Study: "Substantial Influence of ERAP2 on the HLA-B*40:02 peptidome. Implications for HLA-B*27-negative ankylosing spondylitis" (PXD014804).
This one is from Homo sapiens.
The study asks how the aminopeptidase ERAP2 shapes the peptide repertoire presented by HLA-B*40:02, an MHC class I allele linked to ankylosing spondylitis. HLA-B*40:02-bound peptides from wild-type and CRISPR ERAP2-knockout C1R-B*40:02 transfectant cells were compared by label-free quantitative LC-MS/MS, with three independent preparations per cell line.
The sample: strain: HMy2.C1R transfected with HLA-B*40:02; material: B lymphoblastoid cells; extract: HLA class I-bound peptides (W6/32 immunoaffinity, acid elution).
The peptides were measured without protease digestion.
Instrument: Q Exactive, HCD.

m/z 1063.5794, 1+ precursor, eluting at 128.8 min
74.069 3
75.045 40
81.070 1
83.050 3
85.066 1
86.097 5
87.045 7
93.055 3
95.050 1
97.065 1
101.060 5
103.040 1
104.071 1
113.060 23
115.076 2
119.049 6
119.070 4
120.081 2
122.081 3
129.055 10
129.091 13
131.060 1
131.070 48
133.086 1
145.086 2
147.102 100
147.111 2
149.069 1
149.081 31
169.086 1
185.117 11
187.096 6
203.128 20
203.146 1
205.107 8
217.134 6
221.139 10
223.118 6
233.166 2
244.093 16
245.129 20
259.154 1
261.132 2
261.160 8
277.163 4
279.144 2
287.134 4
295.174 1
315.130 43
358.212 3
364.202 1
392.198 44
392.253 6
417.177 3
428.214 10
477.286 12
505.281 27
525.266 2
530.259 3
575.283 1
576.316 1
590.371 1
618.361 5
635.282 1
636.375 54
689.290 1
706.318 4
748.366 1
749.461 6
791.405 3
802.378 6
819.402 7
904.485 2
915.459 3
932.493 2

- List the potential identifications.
  NEALPFFLL
Confidence in the match: 99%

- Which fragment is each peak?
  636.375 -> y(5), 392.198 -> int(PFF), 315.130 -> b(3), 505.281 -> int(LPFF), 244.093 -> b(2), 428.214 -> b(4), 819.402 -> b(7), 392.253 -> y(3), 802.378 -> b(7)-17, 749.461 -> y(6), 86.097 -> imm(L/I), 287.134 -> a(3), 791.405 -> a(7), 915.459 -> b(8)-17, 358.212 -> int(LPF), 525.266 -> b(5), 120.081 -> imm(F), 932.493 -> b(8)